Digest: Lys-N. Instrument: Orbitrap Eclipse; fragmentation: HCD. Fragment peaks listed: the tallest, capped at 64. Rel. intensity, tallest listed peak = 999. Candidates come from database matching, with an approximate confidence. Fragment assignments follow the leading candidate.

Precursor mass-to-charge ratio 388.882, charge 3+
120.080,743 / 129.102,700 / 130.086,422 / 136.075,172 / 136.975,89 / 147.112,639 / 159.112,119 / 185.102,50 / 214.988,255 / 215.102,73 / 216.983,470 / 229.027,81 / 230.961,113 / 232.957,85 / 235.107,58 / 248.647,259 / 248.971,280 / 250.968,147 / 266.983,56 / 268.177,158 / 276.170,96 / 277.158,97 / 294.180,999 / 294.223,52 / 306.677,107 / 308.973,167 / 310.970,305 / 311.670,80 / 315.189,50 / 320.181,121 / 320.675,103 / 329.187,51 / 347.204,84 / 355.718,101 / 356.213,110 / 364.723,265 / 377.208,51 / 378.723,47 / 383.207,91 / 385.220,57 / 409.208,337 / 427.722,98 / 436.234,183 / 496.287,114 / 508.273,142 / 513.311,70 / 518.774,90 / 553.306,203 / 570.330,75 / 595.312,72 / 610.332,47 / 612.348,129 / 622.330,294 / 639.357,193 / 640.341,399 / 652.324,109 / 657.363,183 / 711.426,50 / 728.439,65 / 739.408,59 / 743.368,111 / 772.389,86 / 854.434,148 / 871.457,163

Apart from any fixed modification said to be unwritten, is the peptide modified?
No, none.

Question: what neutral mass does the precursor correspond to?
Evaluating 3 × (m/z − 1.00728) gives 1163.624 Da.

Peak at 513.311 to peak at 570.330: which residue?
They sit 57.019 apart, and that matches glycine (G) (residue mass 57.021).

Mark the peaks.
120.080 → immonium F
129.102 → y1-H2O
130.086 → y1-NH3
147.112 → y1
215.102 → internal VD
248.647 → b4-NH3++
268.177 → b2-NH3
276.170 → y2-H2O
277.158 → y2-NH3
294.180 → y2
320.181 → b6-H2O++
320.675 → b6-NH3++
329.187 → b6++
378.723 → b7++
383.207 → parent-NH3+++
385.220 → internal RLD
409.208 → y3
427.722 → b8-NH3++
436.234 → b8++
496.287 → b4-NH3
508.273 → y4
513.311 → b4
518.774 → y9++
553.306 → b5-NH3
570.330 → b5
595.312 → y5
639.357 → b6-H2O
640.341 → b6-NH3
652.324 → y6
657.363 → b6
739.408 → b7-NH3
854.434 → b8-NH3
871.457 → b8

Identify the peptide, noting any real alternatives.
* KRLDGSVDFK, probability 0.99

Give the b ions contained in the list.
b4, b5, b6, b7 and b8.

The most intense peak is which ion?
For m/z 294.180, the assignment is y2: the last 2 residues (FK), charge 1+.